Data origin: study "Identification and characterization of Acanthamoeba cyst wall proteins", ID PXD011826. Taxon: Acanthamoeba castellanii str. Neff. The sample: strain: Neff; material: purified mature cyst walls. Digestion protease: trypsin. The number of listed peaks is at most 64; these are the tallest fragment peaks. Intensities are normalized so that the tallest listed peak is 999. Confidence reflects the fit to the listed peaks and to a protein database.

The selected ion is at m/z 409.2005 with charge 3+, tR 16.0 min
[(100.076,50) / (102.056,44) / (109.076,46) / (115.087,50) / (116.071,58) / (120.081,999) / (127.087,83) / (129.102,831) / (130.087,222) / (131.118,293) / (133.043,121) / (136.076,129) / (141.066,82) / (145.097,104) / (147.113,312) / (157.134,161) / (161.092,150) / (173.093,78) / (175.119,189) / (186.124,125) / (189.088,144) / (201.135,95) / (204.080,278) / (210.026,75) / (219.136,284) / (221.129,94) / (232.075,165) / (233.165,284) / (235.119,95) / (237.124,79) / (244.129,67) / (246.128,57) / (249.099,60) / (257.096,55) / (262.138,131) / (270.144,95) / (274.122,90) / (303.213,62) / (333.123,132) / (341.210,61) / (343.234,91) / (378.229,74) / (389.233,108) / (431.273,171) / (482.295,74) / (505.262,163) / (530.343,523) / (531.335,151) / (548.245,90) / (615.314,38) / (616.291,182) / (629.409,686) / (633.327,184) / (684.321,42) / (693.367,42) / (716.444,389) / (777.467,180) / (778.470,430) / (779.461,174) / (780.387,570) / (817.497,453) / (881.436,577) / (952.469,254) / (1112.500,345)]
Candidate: LC(+57.02)ATFQDKDK [99%]
Molecular formula: C52H84N14O18S; Precursor mass error: -1.0 ppm; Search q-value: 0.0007; Source protein: Pyridoxamine 5'phosphate oxidase family superfamily protein (ACA1_170220, L8HFI3); Protein positions: 76-85; Neutral mass: 1224.580 Da
Peak identities: 147.113 [y1+] | 262.138 [y2+] | 505.262 [y4+] | 633.327 [y5+] | 780.387 [y6+] | 881.436 [y7+] | 952.469 [y8+] | 1112.500 [y9+] | 274.122 [b2+] | 129.102 [y1-H2O+] | 130.087 [y1-NH3+] | 244.129 [y2-H2O+] | 615.314 [y5-H2O+] | 616.291 [y5-NH3+] | 548.245 [y9-NH3++] | 246.128 [a2+] | 333.123 [internal-C(+57.02)AT] | 120.081 [Imm-F] | 133.043 [Imm-C(cam)]